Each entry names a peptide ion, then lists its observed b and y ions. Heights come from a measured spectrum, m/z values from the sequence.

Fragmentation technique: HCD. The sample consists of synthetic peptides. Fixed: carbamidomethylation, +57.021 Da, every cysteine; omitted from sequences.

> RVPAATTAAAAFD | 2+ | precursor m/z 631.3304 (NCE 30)
-----
256.18	4 = b2
281.11	45 = y2
349.20	5 = b7++
352.15	4 = y3
384.72	46 = b8++
420.24	100 = b9++
423.19	2 = y4
424.27	1 = b4
455.76	51 = b10++
491.28	7 = b11++
495.30	3 = b5
596.35	4 = b6
697.40	4 = b7
768.44	12 = b8
839.47	19 = b9
910.51	24 = b10
981.55	61 = b11
-----

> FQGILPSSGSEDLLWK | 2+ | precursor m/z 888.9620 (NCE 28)
-----
147.11	2 = y1
276.13	20 = b2
333.16	25 = b3
333.19	3 = y2
446.24	21 = b4
559.32	9 = b5
609.80	10 = y11++
666.35	6 = y12++
674.39	2 = y5
947.48	4 = y8
1034.52	4 = y9
1121.55	5 = y10
1218.60	100 = y11
1331.68	28 = y12
1444.73	2 = b14
1501.79	13 = y14
-----

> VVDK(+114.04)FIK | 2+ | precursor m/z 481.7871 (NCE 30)
-----
147.11	14 = y1
199.14	19 = b2
260.20	5 = y2
314.17	2 = b3
407.27	11 = y3
432.25	6 = y6++
649.40	14 = y4
703.38	3 = b5
764.43	100 = y5
816.46	2 = b6
863.50	39 = y6
-----

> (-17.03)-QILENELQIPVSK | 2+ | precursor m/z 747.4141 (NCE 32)
-----
147.11	5 = y1
225.12	1 = b2
234.14	25 = y2
333.21	3 = y3
338.21	15 = b3
430.27	100 = y4
467.25	5 = b4
543.35	15 = y5
581.29	5 = b5
671.41	10 = y6
710.34	39 = b6
784.49	14 = y7
823.42	3 = b7
913.54	6 = y8
1027.58	12 = y9
1064.56	2 = b9
1156.62	4 = y10
-----

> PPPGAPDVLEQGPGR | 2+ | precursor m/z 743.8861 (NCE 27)
-----
195.11	4 = b2
386.21	1 = y4
420.22	5 = b5
514.27	2 = y5
534.28	3 = y10++
632.30	2 = b7
643.32	1 = y6
646.83	28 = y13++
695.36	100 = y14++
756.40	2 = y7
855.47	4 = y8
973.50	1 = b10
1067.55	13 = y10
1195.61	3 = y12
1292.66	25 = y13
1389.71	2 = y14
-----

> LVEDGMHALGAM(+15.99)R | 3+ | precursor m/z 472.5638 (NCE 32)
-----
175.12	27 = y1
213.16	50 = b2
282.15	1 = y5++
322.15	4 = y2
386.20	100 = y7++
391.68	2 = b7++
393.19	7 = y3
450.21	49 = y4
451.72	9 = y8++
480.23	44 = y9++
537.74	39 = y10++
563.30	62 = y5
602.27	97 = y11++
634.33	72 = y6
651.80	47 = y12++
771.39	35 = y7
853.39	4 = b8
902.43	2 = y8
959.45	5 = y9
1074.48	4 = y10
-----

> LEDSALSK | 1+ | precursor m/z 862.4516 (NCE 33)
-----
147.11	21 = y1
234.14	93 = y2
243.13	48 = b2
347.23	100 = y3
358.16	56 = b3
418.27	36 = y4
445.19	40 = b4
505.30	71 = y5
516.23	81 = b5
620.33	50 = y6
629.31	21 = b6
716.35	9 = b7
749.37	9 = y7
-----

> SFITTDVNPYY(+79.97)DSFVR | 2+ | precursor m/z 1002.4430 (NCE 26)
-----
175.12	3 = y1
235.11	20 = b2
348.19	13 = b3
449.24	13 = b4
508.29	3 = y4
623.31	8 = y5
665.31	13 = b6
764.38	16 = b7
778.33	4 = y12++
866.34	4 = y6
878.43	4 = b8
885.39	3 = y14++
1029.41	3 = y7
1126.46	100 = y8
1240.50	74 = y9
1339.57	16 = y10
1454.60	17 = y11
1555.65	12 = y12
1656.69	10 = y13
-----

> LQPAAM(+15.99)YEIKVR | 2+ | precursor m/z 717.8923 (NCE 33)
-----
175.12	7 = y1
242.15	26 = b2
274.19	3 = y2
402.28	4 = y3
477.76	2 = y7++
481.28	4 = b5
513.28	9 = y8++
515.37	6 = y4
548.79	7 = y9++
597.32	100 = y10++
644.41	5 = y5
807.47	12 = y6
954.51	6 = y7
1025.54	8 = y8
1096.58	5 = y9
1193.63	39 = y10
-----